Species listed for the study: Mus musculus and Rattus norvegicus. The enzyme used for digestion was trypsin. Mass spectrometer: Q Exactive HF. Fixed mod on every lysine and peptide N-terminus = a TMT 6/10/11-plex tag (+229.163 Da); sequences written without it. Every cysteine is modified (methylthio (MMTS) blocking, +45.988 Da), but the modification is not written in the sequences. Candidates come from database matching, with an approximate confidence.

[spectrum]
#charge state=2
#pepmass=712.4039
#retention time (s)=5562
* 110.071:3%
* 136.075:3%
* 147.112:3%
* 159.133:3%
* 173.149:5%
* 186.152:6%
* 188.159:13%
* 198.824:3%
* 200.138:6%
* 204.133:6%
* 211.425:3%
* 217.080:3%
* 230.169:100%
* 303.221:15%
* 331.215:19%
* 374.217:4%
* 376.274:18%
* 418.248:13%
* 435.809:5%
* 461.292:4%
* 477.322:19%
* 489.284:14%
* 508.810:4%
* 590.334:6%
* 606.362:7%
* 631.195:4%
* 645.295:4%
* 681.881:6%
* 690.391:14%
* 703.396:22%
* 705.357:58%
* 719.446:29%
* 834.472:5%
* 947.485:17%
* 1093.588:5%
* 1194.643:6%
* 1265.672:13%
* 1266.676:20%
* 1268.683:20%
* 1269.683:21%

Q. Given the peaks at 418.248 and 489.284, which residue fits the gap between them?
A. The observed gap, 71.036, agrees with the residue mass of alanine (A), 71.037.

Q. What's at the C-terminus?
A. Lysine, symbol K.

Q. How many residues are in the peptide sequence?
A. Number of residues: 9.

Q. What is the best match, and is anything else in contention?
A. TSATDLQ[Deamidated]TK (prob. 0.99)

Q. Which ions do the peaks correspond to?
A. 376.274: y(1); 477.322: y(2); 606.362: y(3); 719.446: y(4); 834.472: y(5); 1093.588: y(8); 331.215: b(1); 418.248: b(2); 489.284: b(3); 590.334: b(4); 705.357: b(5); 947.485: b(7); 303.221: a(1); 461.292: a(3); 703.396: prec-H2O(2+); 217.080: internal-TD; 230.169: tag ion

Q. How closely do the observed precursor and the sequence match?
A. Referenced to the computed m/z of 712.4059, the error is -2.8 ppm.

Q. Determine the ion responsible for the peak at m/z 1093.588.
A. That's y(8) at m/z 1093.588, in other words the last 8 residues (SATDLQTK), charge 1+.

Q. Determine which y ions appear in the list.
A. y1, y2, y3, y4, y5 and y8.

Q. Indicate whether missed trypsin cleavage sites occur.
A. Missed cleavages: none.